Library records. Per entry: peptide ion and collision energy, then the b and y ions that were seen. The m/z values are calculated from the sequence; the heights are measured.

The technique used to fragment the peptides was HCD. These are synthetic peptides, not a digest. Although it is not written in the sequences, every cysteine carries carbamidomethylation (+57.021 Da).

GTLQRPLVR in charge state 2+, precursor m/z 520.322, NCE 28
159.08	9	b(2)
175.12	93	y(1)
383.73	5	b(7)^2+
384.75	4	y(6)^2+
433.27	11	b(8)^2+
441.29	6	y(7)^2+
484.32	57	y(4)
491.81	4	y(8)^2+
556.32	27	b(5)
766.46	13	b(7)
865.53	100	b(8)

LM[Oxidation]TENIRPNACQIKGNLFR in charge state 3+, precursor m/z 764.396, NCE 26
261.13	15	b(2)
606.34	15	y(5)
722.84	8	b(12)^2+
734.43	15	y(6)
787.42	15	y(13)^2+
900.99	23	y(15)^2+
965.51	15	y(16)^2+
1016.03	100	y(17)^2+

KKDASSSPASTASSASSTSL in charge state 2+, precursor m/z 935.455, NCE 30
132.10	4	y(1)
219.13	52	y(2)
257.20	12	b(2)
320.18	28	y(3)
372.22	13	b(3)
407.21	13	y(4)
443.26	13	b(4)
494.25	21	y(5)
530.29	17	b(5)
530.77	4	b(11)^2+
565.28	14	y(6)
566.29	17	b(12)^2+
609.80	15	b(13)^2+
617.33	25	b(6)
652.31	13	y(7)
653.32	25	b(14)^2+
688.84	47	b(15)^2+
704.36	100	b(7)
732.35	61	b(16)^2+
739.35	16	y(8)
775.87	35	b(17)^2+
801.41	6	b(8)
810.38	10	y(9)
826.39	52	b(18)^2+
869.91	46	b(19)^2+
872.45	40	b(9)
911.43	9	y(10)
959.48	29	b(10)
998.46	7	y(11)
1060.53	26	b(11)
1131.56	37	b(12)
1166.55	28	y(13)
1218.60	22	b(13)
1253.59	4	y(14)
1305.63	11	b(14)
1376.67	19	b(15)
1463.70	4	b(16)

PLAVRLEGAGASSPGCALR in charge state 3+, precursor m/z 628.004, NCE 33
175.12	10	y(1)
211.14	19	b(2)
269.18	1	b(5)^2+
282.18	6	b(3)
288.20	3	y(2)
337.18	55	y(6)^2+
359.24	4	y(3)
380.69	8	y(7)^2+
381.25	1	b(4)
390.24	3	b(7)^2+
418.75	5	b(8)^2+
454.27	6	b(9)^2+
482.78	16	b(10)^2+
518.30	8	b(11)^2+
519.27	8	y(4)
537.35	3	b(5)
561.82	4	b(12)^2+
576.29	28	y(5)
650.43	2	b(6)
673.35	100	y(6)
751.38	4	y(15)^2+
760.38	25	y(7)
762.39	2	b(16)^2+
779.48	8	b(7)
800.91	10	y(16)^2+
836.43	80	y(17)^2+
847.41	34	y(8)
892.98	43	y(18)^2+
907.54	9	b(9)
918.45	5	y(9)
964.56	21	b(10)
975.47	9	y(10)
1035.59	12	b(11)
1103.53	5	y(12)
1122.63	5	b(12)
1209.66	6	b(13)

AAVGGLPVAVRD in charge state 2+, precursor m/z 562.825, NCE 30
143.08	8	b(2)
242.15	6	b(3)
290.15	3	y(2)
299.17	6	b(4)
328.69	12	y(6)^2+
356.19	6	b(5)
389.21	2	y(3)
460.25	5	y(4)
469.28	7	b(6)
491.79	2	y(10)^2+
559.32	2	y(5)
656.37	100	y(6)
769.46	5	y(7)
826.48	13	y(8)
883.50	49	y(9)
982.57	7	y(10)

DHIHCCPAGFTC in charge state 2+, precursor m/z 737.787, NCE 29
179.05	71	y(1)
253.09	17	b(2)
280.10	100	y(2)
366.18	12	b(3)
412.15	16	b(6)^2+
427.16	7	y(3)
460.68	5	b(7)^2+
484.19	3	y(4)
496.20	22	b(8)^2+
503.24	13	b(4)
524.71	49	b(9)^2+
555.22	1	y(5)
598.24	15	b(10)^2+
648.77	11	b(11)^2+
652.28	16	y(6)
663.27	13	b(5)
680.27	3	y(11)^2+
812.31	2	y(7)
823.30	29	b(6)
920.35	2	b(7)
991.39	19	b(8)
1048.41	25	b(9)
1109.40	2	y(9)
1195.48	26	b(10)
1222.48	2	y(10)
1296.52	4	b(11)

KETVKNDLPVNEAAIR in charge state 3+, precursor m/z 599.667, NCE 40
175.12	42	y(1)
258.14	12	b(2)
288.20	7	y(2)
350.70	2	b(6)^2+
359.19	5	b(3)
359.24	11	y(3)
408.22	9	b(7)^2+
430.28	48	y(4)
435.25	11	y(8)^2+
458.26	12	b(4)
464.76	3	b(8)^2+
559.32	25	y(5)
586.36	6	b(5)
673.36	96	y(6)
700.40	3	b(6)
755.40	5	b(14)^2+
772.43	47	y(7)
815.43	10	b(7)
869.48	100	y(8)
928.51	9	b(8)
982.57	9	y(9)
1097.59	4	y(10)

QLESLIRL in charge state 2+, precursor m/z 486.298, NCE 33
132.10	8	y(1)
242.15	16	b(2)
257.69	2	y(4)^2+
288.20	27	y(2)
371.19	2	b(3)
401.29	38	y(3)
420.75	29	b(7)^2+
514.37	25	y(4)
601.40	75	y(5)
730.45	100	y(6)
843.53	12	y(7)